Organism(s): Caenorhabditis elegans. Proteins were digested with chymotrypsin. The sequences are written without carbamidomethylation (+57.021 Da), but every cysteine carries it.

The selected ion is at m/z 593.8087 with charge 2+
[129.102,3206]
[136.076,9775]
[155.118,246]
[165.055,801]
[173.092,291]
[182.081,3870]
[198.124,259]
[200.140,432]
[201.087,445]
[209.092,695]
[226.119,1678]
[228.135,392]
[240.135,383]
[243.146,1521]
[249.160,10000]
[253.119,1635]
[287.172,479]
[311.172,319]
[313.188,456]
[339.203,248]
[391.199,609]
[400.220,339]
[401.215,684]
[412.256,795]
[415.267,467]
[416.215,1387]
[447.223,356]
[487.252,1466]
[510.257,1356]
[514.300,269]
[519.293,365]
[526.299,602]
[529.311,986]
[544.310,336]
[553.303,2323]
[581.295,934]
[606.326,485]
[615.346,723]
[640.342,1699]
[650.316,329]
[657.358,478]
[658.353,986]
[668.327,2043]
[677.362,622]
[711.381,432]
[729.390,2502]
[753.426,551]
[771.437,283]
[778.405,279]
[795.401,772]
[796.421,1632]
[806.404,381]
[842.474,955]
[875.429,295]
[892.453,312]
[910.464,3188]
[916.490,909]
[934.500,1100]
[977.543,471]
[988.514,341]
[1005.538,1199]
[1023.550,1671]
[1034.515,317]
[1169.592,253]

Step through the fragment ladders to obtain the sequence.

The neutral mass calculated from the precursor m/z 593.8087 and charge 2+ is 1185.603 Da.

In the y series, reading runs from the C-terminus and begins at water plus a proton (19.018):
y1 182.081: +163.063 = Y
y2 253.119: +71.038 = A
y4 510.257: +257.138 = a mass that would fit E + K, or R + T
y5 581.295: +71.038 = A
y6 668.327: +87.032 = S
y7 796.421: +128.094 = K
y8 910.464: +114.043 = N
y9 1023.550: +113.086 = L/I
Last y -> MH+ (whole peptide): 163.06 = Y

b ions, from the N-terminus, starting at a proton (1.007):
b? 391.199: +390.192 = a gap of unknown composition
b? 519.293: +128.094 = K
b? 606.326: +87.033 = S
b? 677.362: +71.036 = A
b? 934.500: +257.138 = a mass that would fit E + K, or R + T
b? 1005.538: +71.038 = A
From the last b ion to the whole peptide (MH+ - H2O): 163.06 = Y

That gives YLNKSA[257.138]AY; these steps do not settle the rest. I and L are not distinguished.

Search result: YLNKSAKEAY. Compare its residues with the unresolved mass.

257.138 = KE (calculated 257.138)
The whole peptide comes to 1185.603 Da, against 1185.603 measured.

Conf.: firm
Fragment annotation: y1 = 182.081; y2 = 253.119; y4 = 510.257; y5 = 581.295; y6 = 668.327; y7 = 796.421; y8 = 910.464; y9 = 1023.550; b3 = 391.199; b4 = 519.293; b5 = 606.326; b6 = 677.362; b8 = 934.500; b9 = 1005.538; y6-H2O = 650.316; y7-H2O = 778.405; y8-H2O = 892.453; y8-NH3++ = 447.223; b8-H2O = 916.490; b9-NH3 = 988.514; a2 = 249.160; a9 = 977.543; internal EA-CO = 173.092; internal AK = 200.140; internal EA = 201.087; internal LN = 228.135; internal NK = 243.146; internal KSA = 287.172; internal AKEA = 400.220; internal NKSA = 401.215; internal KSAK = 415.267; internal SAKE = 416.215; imm. Y = 136.076